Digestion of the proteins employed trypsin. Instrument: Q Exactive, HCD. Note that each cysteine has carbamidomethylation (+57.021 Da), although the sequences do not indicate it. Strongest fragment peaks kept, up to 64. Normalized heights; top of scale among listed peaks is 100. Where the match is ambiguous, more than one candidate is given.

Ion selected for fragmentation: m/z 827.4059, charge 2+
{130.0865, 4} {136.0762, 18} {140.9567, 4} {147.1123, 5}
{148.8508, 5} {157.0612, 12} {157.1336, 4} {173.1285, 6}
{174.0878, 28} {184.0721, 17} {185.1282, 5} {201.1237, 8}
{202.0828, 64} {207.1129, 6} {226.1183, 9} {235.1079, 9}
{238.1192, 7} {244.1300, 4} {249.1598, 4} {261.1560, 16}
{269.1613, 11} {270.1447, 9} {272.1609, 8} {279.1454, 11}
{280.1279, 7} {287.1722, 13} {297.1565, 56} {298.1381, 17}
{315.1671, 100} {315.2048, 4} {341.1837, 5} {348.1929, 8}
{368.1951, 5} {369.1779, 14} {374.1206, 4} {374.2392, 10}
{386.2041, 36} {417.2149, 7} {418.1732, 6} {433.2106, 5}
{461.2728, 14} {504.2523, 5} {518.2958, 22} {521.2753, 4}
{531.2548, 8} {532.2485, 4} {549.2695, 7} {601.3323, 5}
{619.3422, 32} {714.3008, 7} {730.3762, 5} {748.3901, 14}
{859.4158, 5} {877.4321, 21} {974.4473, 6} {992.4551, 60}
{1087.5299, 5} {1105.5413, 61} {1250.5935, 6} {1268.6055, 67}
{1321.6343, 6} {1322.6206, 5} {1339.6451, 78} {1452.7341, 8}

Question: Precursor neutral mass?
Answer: From (m/z − 1.00728) × 2 we get 1652.797 Da.

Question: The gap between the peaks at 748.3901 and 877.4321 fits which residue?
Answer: The two peaks differ by 129.0420; this matches glutamate (E), residue mass 129.0426.

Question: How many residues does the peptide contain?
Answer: Residue count: 15.

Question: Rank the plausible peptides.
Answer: NSIAYLDEETGSLNK
Chance of being right: 0.99

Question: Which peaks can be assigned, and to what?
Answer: 130.0865 y1-NH3; 136.0762 imm(Y); 147.1123 y1; 157.1336 int. IA-CO; 173.1285 int. SI-CO; 174.0878 a2; 184.0721 b2-H2O; 185.1282 int. IA; 201.1237 int. SI; 202.0828 b2; 207.1129 int. AY-CO; 235.1079 int. AY; 244.1300 y2-NH3; 261.1560 y2; 272.1609 int. SIA; 287.1722 a3; 297.1565 b3-H2O; 298.1381 b3-NH3; 315.1671 b3; 348.1929 int. IAY; 368.1951 b4-H2O; 369.1779 b4-NH3; 374.1206 int. DEE; 374.2392 y3; 386.2041 b4; 461.2728 y4; 518.2958 y5; 521.2753 a5; 531.2548 b5-H2O; 549.2695 b5; 601.3323 y6-H2O; 619.3422 y6; 730.3762 y7-H2O; 748.3901 y7; 859.4158 y8-H2O; 877.4321 y8; 974.4473 y9-H2O; 992.4551 y9; 1087.5299 y10-H2O; 1105.5413 y10; 1250.5935 y11-H2O; 1268.6055 y11; 1321.6343 y12-H2O; 1322.6206 y12-NH3; 1339.6451 y12; 1452.7341 y13

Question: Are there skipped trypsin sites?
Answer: None.

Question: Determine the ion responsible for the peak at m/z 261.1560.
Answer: Ion y2 is the peak at m/z 261.1560: the last 2 residues (NK), charge 1+.